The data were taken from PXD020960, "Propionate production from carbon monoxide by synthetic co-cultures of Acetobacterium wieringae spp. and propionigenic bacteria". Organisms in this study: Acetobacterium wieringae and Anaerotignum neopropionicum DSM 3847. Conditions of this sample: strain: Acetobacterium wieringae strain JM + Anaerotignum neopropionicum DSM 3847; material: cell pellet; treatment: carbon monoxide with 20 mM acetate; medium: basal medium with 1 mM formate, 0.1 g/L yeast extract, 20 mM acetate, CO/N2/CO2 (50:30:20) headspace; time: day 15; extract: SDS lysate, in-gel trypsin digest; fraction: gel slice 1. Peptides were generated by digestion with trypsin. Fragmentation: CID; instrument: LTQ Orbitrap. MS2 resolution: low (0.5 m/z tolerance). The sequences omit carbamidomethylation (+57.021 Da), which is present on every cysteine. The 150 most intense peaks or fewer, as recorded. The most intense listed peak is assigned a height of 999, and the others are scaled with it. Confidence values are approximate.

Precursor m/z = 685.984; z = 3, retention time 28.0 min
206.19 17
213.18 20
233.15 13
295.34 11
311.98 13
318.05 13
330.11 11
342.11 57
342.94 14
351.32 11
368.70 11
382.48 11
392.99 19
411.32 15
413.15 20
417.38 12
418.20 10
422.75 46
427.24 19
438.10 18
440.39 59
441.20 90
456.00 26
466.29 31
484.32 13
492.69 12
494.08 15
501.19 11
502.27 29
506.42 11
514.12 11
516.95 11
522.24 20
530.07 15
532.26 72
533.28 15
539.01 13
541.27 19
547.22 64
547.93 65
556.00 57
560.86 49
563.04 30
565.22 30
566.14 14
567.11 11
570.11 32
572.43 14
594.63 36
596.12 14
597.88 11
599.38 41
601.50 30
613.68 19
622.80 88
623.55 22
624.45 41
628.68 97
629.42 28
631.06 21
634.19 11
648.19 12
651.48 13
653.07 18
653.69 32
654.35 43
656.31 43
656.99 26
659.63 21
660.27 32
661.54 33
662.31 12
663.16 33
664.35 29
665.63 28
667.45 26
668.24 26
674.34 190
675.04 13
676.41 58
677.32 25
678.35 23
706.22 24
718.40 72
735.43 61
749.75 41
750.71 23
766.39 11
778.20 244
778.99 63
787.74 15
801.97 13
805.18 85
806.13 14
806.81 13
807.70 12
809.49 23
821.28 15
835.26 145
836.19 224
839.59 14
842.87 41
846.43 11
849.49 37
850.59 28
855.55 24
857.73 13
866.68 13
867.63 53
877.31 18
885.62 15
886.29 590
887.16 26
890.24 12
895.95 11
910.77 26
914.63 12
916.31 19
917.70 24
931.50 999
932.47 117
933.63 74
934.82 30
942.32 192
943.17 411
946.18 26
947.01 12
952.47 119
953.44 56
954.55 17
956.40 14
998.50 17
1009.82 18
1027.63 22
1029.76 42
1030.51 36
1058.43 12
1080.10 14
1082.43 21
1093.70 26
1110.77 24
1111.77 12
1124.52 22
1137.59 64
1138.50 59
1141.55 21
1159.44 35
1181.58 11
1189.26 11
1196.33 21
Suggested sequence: ATLTDGSYHPVDSSEMAFK
Est. probability: 90%
Theoretical neutral mass: 2054.9255 Da | Matched intensity: 21% | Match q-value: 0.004 | Protein's organism: Anaerotignum neopropionicum
Fragment annotation: 624.45: y11++; 778.20: y14++; 835.26: y15++; 886.29: y16++; 942.32: y17++; 628.68: y17+++; 502.27: b5; 809.49: b8; 622.80: y17-H2O+++